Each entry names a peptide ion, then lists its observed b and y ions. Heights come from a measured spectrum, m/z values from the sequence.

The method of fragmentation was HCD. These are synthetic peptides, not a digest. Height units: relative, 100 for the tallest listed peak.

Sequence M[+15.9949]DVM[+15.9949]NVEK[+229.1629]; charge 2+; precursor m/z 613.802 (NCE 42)
[
505.318  100 = y(2)
376.276  61 = y(1)
263.070  52 = b(2)
362.138  42 = b(3)
718.430  40 = y(4)
604.387  32 = y(3)
509.173  6 = b(4)
865.465  5 = y(5)
]

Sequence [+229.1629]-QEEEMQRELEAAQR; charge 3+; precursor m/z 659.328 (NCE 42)
[
175.119  100 = y(1)
745.357  84 = b(4)
616.314  65 = b(3)
445.252  57 = y(4)
766.367  48 = b(10)++
487.271  46 = b(2)
358.229  38 = b(1)
687.378  33 = y(6)
816.421  29 = y(7)
574.294  28 = y(5)
645.303  20 = b(8)++
801.885  20 = b(11)++
876.397  18 = b(5)
374.215  15 = y(3)
701.845  14 = b(9)++
303.178  12 = y(2)
580.782  9 = b(7)++
680.836  8 = y(11)++
901.433  7 = b(13)++
837.404  6 = b(12)++
1004.456  6 = b(6)
809.878  5 = y(13)++
486.765  4 = y(8)++
550.794  4 = y(9)++
]

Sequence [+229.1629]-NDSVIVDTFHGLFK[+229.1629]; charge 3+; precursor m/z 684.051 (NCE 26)
[
693.450  100 = y(4)
415.758  79 = y(5)++
679.351  68 = b(10)++
376.276  52 = y(1)
539.816  49 = y(7)++
523.344  45 = y(2)
764.404  42 = b(12)++
707.862  41 = b(11)++
830.509  32 = y(5)
972.520  32 = b(7)
1220.636  29 = b(9)
636.428  23 = y(3)
758.425  22 = b(5)
837.938  16 = b(13)++
489.292  14 = y(6)++
597.329  13 = y(8)++
796.456  12 = y(12)++
857.493  12 = b(6)
1073.568  12 = b(8)
459.240  11 = b(2)
645.341  10 = b(4)
646.864  8 = y(9)++
]

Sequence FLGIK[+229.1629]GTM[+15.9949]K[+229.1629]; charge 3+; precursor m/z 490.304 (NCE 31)
[
604.875  100 = y(7)++
519.823  70 = y(5)++
376.276  38 = y(1)
318.181  26 = b(3)
261.160  25 = b(2)
523.311  25 = y(2)
681.380  20 = y(4)
262.159  11 = y(2)++
576.365  8 = y(6)++
624.359  8 = y(3)
661.418  8 = y(8)++
312.683  4 = y(3)++
788.523  3 = b(5)
394.765  2 = b(5)++
341.194  1 = y(4)++
547.318  1 = b(8)++
]

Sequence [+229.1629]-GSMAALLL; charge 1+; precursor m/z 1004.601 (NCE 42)
[
576.301  100 = b(4)
505.264  73 = b(3)
647.338  57 = b(5)
374.224  54 = b(2)
287.192  17 = b(1)
760.422  8 = b(6)
]

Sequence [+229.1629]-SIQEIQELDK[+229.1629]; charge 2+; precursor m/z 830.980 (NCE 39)
[
376.276  100 = y(1)
687.387  62 = b(4)
317.202  49 = b(1)
558.345  32 = b(3)
430.286  31 = b(2)
800.472  26 = b(5)
491.303  21 = y(2)
733.429  21 = y(4)
604.387  20 = y(3)
861.488  18 = y(5)
928.530  18 = b(6)
1057.573  17 = b(7)
1285.684  17 = b(9)
974.572  14 = y(6)
1231.673  8 = y(8)
1103.615  7 = y(7)
1170.657  5 = b(8)
1344.757  5 = y(9)
]

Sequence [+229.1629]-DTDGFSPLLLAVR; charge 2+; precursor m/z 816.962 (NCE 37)
[
561.272  100 = b(3)
1072.651  91 = y(10)
175.119  69 = y(1)
852.394  58 = b(6)
345.197  50 = b(1)
1062.531  43 = b(8)
1288.726  41 = y(12)
765.362  30 = b(5)
781.529  24 = y(7)
1175.615  23 = b(9)
618.293  18 = b(4)
868.561  17 = y(8)
446.245  14 = b(2)
1187.678  14 = y(11)
458.309  10 = y(4)
274.187  7 = y(2)
1015.630  7 = y(9)
571.393  6 = y(5)
1359.736  6 = b(11)
949.446  3 = b(7)
684.477  2 = y(6)
]

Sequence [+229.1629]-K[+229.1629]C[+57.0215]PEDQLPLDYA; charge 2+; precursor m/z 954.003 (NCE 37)
[
608.823  100 = b(6)++
665.365  30 = b(7)++
1088.581  27 = b(5)
587.428  20 = b(1)
1216.640  16 = b(6)
578.282  11 = y(5)
747.459  9 = b(2)
253.118  7 = y(2)
827.947  7 = b(10)++
1329.724  5 = b(7)
713.892  4 = b(8)++
973.554  4 = b(4)
934.452  2 = y(8)
]

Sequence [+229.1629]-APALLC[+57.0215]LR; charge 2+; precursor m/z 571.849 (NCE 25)
[
842.492  100 = y(7)
301.207  81 = b(1)
175.119  21 = y(1)
695.465  18 = b(5)
855.496  15 = b(6)
968.580  13 = b(7)
582.381  11 = b(4)
421.749  5 = y(7)++
288.203  3 = y(2)
469.297  3 = b(3)
]

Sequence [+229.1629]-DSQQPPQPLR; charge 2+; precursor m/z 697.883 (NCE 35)
[
688.346  100 = b(4)
707.420  68 = y(6)
175.119  65 = y(1)
345.197  60 = b(1)
560.288  46 = b(3)
385.256  31 = y(3)
1050.569  27 = y(9)
432.229  20 = b(2)
1010.510  16 = b(7)
610.367  11 = y(5)
835.478  8 = y(7)
785.399  6 = b(5)
963.537  5 = y(8)
1220.647  5 = b(9)
288.203  2 = y(2)
354.214  2 = y(6)++
513.314  2 = y(4)
882.452  1 = b(6)
]

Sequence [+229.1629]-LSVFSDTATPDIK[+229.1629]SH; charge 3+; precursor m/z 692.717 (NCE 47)
[
529.355  100 = b(3)
156.077  85 = y(1)
430.286  74 = b(2)
878.482  48 = b(6)
676.423  44 = b(4)
343.254  39 = b(1)
243.109  16 = y(2)
600.367  16 = y(3)
763.455  14 = b(5)
925.530  12 = y(6)
713.451  11 = y(4)
979.530  6 = b(7)
828.478  5 = y(5)
300.687  3 = y(3)++
357.229  2 = y(4)++
1050.567  2 = b(8)
]